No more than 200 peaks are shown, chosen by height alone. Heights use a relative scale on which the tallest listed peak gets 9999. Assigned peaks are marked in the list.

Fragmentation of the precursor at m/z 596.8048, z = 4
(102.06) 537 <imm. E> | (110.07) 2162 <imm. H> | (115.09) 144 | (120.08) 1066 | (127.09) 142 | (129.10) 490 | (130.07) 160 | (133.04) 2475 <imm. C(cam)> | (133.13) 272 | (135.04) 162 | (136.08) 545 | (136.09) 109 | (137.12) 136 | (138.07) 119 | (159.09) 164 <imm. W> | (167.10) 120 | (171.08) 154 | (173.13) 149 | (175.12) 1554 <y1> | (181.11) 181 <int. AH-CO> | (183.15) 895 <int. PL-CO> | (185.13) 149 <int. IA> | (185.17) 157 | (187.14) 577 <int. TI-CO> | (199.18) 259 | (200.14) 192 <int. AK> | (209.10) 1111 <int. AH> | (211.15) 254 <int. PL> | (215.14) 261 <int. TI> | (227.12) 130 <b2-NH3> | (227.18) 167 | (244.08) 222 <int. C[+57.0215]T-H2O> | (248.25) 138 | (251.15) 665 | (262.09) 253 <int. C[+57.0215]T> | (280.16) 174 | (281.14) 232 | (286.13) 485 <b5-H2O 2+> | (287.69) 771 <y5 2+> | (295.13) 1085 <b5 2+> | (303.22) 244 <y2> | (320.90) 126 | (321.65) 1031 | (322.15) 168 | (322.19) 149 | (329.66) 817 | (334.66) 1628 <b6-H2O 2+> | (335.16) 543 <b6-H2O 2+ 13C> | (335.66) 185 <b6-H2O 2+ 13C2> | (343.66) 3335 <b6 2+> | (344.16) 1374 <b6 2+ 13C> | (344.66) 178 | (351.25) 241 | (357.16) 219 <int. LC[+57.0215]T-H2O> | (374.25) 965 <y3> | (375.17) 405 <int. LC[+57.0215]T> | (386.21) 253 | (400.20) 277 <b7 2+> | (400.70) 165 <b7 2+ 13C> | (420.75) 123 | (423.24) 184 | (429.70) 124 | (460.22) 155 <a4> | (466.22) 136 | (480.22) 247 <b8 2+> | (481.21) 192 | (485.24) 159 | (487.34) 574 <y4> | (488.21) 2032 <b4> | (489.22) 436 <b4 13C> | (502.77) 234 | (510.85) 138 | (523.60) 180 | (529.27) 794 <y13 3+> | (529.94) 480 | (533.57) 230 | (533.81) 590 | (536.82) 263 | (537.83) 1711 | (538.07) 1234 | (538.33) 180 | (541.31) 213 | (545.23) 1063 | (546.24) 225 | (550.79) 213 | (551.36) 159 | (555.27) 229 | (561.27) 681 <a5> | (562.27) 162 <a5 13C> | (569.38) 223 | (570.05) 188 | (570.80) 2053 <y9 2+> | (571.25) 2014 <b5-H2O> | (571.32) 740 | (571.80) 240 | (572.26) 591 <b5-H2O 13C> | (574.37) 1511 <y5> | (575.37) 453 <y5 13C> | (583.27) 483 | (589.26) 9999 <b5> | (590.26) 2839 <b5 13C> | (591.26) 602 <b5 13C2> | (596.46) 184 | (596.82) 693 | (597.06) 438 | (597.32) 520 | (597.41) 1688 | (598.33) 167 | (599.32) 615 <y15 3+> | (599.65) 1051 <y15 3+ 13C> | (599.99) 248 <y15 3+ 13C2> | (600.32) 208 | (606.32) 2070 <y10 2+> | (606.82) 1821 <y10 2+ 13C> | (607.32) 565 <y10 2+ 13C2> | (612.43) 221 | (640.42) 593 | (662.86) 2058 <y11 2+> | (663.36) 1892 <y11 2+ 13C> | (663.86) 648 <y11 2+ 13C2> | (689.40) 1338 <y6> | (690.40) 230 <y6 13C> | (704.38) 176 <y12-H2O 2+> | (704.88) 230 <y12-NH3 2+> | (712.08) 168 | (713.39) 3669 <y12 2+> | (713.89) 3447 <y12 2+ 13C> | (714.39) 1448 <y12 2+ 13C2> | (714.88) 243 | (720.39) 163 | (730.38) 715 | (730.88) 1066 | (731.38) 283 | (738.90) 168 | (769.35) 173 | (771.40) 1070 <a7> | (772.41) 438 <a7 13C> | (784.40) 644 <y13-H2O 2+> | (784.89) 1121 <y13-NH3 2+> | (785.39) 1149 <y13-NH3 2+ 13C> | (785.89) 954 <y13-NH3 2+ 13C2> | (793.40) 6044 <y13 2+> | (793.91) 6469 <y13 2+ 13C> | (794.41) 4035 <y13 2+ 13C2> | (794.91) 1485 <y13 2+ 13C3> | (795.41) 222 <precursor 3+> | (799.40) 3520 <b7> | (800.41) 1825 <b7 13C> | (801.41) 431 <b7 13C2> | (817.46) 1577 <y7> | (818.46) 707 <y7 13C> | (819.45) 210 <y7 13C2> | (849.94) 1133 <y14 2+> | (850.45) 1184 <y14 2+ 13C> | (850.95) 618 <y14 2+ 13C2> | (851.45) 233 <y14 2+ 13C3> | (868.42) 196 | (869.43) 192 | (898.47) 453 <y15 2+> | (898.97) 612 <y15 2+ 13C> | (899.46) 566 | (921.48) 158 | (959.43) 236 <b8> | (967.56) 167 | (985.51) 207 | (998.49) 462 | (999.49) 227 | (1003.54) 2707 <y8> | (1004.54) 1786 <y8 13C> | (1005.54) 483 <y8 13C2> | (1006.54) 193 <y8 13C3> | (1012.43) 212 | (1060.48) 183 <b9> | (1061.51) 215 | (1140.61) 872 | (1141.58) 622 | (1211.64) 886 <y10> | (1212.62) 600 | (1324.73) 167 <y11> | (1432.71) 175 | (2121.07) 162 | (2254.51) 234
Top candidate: SRDETPLC[+57.0215]TIAHWQDSLAKR
Certainty: 99%
Runners-up: n/a
Modified residues: carbamidomethylation on C8
Monoisotopic mass: 2383.1703 Da
Bonds covered: 16 of 19
Taxon: Homo sapiens
Precursor neutral mass: 2383.190 Da

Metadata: The sample under study is from Homo sapiens. The sample: extract: whole proteome; method: triplex SILAC (light/medium/heavy), basic reversed-phase fractionation, Q Exactive; silac mix: light DMSO, medium lenalidomide 1 uM, heavy lenalidomide 10 uM; fraction: 18. Proteins were subjected to digestion with trypsin. Dissociation method: HCD.